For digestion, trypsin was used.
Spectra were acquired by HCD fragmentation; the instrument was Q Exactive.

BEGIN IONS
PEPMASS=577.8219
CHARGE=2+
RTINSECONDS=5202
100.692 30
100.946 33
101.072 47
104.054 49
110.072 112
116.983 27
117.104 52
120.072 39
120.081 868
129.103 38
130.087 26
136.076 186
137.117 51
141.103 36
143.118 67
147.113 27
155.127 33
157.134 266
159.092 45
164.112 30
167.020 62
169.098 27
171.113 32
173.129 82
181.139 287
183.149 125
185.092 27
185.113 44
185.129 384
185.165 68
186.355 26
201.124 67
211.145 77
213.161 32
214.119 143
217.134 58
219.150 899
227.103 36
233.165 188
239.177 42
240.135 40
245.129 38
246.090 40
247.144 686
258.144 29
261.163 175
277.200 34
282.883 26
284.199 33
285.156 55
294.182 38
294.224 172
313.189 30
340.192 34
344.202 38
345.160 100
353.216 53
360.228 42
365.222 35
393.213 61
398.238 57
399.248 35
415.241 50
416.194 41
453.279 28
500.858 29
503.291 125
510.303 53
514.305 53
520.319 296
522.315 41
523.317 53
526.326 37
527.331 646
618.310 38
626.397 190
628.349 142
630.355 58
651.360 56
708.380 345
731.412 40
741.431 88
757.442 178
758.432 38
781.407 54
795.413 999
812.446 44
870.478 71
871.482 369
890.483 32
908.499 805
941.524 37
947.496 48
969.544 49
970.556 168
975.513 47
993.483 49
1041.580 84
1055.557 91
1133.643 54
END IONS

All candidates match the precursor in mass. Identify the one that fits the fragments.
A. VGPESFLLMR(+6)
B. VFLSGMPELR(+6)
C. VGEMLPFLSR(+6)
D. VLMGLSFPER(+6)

Best fit: B
Matching the b and y ions to the spectrum gives 2 for A, 10 for B, 3 for C and 5 for D.

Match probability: 0.99
Fragment ions:
immonium M: 104.054
immonium F: 120.081
y(1)-NH3: 164.112
int. LS-CO: 173.129
y(1): 181.139
int. LS: 201.124
a(2): 219.150
int. PE: 227.103
int. LSG-H2O: 240.135
b(2): 247.144
int. LSG: 258.144
y(2)-NH3: 277.200
y(2): 294.224
b(3): 360.228
y(4)-NH3: 503.291
y(4): 520.319
y(5): 651.360
y(6): 708.380
y(7): 795.413
y(8)-H2O: 890.483
y(8): 908.499
y(9): 1055.557